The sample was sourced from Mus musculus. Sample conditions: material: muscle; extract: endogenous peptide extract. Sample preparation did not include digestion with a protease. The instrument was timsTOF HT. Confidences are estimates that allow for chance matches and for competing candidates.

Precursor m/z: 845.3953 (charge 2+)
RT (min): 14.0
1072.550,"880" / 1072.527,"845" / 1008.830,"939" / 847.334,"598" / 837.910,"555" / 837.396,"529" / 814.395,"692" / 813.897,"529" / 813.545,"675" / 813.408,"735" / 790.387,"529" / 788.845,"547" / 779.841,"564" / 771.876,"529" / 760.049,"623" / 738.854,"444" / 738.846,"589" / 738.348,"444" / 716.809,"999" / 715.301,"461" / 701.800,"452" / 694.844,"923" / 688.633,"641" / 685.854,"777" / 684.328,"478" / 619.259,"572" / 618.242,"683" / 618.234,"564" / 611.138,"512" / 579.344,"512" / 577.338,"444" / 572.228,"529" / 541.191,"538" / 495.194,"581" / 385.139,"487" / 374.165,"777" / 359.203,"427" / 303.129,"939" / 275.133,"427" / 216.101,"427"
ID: SQSAEDPSSSHM[+15.9949]GIKI (prob. 90%)
PTMs: oxidation on M12; Formula: C68H112N20O28S; Precursor error: +5.0 ppm; Cleavages seen: 7 of 15; From protein: Seminal vesicle secretory protein 5 (Svs5, P30933); Residues: 27-42; Protein's organism: Mus musculus; Neutral mass: 1688.776 Da
Ions assigned:
- 216.101: b_2
- 275.133: a_3
- 303.129: b_3
- 374.165: b_4
- 577.338: y_5
- 618.234: b_6
- 715.301: b_7
- 779.841: b_15++
- 1072.550: y_10